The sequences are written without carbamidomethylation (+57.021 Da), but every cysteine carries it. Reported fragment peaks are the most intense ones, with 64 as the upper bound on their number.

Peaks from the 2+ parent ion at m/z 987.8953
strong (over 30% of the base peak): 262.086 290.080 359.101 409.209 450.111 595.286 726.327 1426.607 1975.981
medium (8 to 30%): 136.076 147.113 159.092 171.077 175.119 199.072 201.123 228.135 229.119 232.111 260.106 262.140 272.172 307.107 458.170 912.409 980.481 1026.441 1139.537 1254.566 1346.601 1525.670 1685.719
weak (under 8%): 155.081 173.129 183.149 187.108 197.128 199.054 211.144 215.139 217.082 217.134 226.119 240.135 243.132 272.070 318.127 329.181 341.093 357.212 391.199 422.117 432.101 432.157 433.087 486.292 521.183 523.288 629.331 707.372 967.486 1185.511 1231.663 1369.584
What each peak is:
1426.607,y11
450.111,b3
595.286,y4
290.080,b2
409.209,y3
726.327,y5
262.086,a2
1026.441,y7
912.409,y6
262.140,y2
159.092,Imm-W
232.111,internal-CV-28
1685.719,y13
147.113,y1
1139.537,y8
1525.670,y12
201.123,internal-DI-28
260.106,internal-CV
1254.566,y9
229.119,internal-DI
228.135,internal-IN
272.070,b2-18
1369.584,y10
422.117,a3
318.127,internal-WM
432.157,internal-CVGD
432.101,b3-18
391.199,y3-18
Interpretation: CECVGDDINWMWFDK (prob. 0.99)
Calculated mass: 1973.7746 Da | Backbone bonds with an ion: 13 of 14 | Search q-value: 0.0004 | Protein: phosphoenolpyruvate carboxykinase (GTP) (NEMVEDRAFT_v1g166166, A7S416) | Protein positions: 296-310 | Taxon: Nematostella vectensis

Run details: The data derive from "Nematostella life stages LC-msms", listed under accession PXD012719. Organism(s): Nematostella vectensis. Enzyme: trypsin. For these measurements the instrument was Q Exactive. The software merged each recognised isotope cluster into one peak at charge 1.